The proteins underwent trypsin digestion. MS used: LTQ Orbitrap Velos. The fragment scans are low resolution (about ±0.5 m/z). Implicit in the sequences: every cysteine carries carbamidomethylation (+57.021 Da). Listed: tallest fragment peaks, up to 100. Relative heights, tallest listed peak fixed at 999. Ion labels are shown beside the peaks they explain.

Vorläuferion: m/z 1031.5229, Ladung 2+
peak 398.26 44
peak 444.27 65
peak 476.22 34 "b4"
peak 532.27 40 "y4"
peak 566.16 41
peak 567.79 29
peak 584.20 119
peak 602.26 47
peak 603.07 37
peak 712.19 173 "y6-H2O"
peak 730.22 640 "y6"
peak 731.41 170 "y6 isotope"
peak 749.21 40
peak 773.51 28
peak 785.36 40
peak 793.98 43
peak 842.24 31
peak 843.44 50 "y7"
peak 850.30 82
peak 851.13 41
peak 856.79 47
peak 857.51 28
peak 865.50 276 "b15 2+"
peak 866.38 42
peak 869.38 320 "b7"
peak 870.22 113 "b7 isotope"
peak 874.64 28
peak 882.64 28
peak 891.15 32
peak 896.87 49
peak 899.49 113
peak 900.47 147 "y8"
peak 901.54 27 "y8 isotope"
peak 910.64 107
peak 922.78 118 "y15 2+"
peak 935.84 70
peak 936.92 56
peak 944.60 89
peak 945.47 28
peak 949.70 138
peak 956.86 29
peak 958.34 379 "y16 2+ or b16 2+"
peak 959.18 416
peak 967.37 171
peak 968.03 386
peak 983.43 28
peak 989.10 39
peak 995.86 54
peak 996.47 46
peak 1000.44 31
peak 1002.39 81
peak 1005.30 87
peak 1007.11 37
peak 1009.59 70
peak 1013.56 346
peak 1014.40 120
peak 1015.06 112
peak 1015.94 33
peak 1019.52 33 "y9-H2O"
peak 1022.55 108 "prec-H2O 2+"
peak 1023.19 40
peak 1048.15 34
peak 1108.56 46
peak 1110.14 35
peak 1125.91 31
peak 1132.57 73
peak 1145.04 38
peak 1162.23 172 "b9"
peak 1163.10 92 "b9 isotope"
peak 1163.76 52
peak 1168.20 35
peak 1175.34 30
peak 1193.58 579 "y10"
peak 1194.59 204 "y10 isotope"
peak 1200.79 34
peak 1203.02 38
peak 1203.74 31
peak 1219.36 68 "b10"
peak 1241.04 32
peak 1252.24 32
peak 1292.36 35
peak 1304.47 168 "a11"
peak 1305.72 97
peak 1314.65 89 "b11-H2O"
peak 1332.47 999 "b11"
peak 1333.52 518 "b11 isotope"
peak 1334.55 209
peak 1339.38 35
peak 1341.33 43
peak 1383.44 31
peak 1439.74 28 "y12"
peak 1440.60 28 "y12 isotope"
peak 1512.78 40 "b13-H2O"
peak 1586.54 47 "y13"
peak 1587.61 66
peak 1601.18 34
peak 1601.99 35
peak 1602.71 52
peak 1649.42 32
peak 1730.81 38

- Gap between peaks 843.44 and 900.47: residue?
  The difference is 57.03, which corresponds to glycine (G), residue mass 57.02.

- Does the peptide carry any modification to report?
  Negative.

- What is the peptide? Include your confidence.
  FAKEFMDRHGIPTAQWK, probability 0.99

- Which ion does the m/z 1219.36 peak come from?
  It is b10 at m/z 1219.36: the first 10 residues (FAKEFMDRHG), charge 1+.